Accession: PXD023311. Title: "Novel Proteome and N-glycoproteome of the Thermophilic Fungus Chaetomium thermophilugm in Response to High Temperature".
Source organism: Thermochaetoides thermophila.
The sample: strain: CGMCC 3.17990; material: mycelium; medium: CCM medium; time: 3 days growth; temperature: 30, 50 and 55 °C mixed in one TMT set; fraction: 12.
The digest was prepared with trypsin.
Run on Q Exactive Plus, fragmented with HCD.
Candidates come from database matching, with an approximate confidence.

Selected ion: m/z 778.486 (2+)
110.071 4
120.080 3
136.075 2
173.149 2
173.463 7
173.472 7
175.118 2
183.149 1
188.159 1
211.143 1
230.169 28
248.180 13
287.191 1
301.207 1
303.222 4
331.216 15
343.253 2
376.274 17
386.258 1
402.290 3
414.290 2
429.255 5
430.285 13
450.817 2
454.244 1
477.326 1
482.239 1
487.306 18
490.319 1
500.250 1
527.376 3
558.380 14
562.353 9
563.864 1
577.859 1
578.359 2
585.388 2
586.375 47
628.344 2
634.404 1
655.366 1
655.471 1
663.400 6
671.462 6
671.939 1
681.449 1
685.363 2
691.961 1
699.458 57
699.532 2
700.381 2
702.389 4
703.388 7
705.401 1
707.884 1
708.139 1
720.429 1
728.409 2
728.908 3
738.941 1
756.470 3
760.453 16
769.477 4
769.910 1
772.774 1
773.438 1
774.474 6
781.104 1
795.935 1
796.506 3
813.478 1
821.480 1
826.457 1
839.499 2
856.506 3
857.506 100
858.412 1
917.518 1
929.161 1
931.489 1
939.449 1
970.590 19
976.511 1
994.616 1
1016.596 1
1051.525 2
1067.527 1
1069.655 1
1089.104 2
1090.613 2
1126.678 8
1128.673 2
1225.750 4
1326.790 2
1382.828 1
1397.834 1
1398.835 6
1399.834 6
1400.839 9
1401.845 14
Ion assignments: y1 +K(+229.16) 376.274; y2 +W 562.353; y3 +T 663.400; y4 +P 760.453; y5 +P 857.506; y5(2+) 429.255; y6 +L 970.590; y7 +V 1069.655; y8 +G 1126.678; y9 +V 1225.750; b1 +(+229.16)-T 331.216; b2 +V 430.285; b3 +G 487.306; b4 +V 586.375; b5 +L 699.458; b6 +P 796.506; b8 +PT 994.616; y5-18 839.499; b5-18 681.449; a1 303.222; a2 402.290; a4 558.380; a5 671.462; parent-18(2+) 769.477; internal LP-28 183.149; internal LP 211.143; internal PPTW 482.239; cleaved tag 230.169
First choice: (+229.16)-TVGVLPPTWK(+229.16)
Conf.: 99%
Elemental formula: C69[13C]8H124N14[15N]2O17 | Matched intensity: 69% | From protein: 40S ribosomal protein S13-like protein (CTHT_0003530, G0RZM9) | Residues: 131-140 | Species: Chaetomium thermophilum | Order not shown by the fragments: none